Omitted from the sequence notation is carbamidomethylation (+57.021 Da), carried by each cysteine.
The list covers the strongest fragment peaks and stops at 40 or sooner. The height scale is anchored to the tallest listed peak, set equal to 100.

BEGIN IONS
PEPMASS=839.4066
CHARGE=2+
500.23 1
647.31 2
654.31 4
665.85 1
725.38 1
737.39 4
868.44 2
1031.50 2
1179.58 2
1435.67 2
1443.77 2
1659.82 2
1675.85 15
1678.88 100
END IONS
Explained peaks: 654.31 [y5], 868.44 [y6], 1031.50 [y7], 1435.67 [y10], 500.23 [b4], 647.31 [b5]
Possible sequences:
1. ELQEFYK(hib)DTYQK, weak, 40%

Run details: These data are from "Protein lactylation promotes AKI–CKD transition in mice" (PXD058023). Species: Mus musculus. The sample: material: kidney. Protein cleavage by trypsin. The mass spectrometer used for acquisition was timsTOF Pro. These are deconvoluted peaks, so an ion of higher charge, the precursor included, can appear at its 1+ m/z.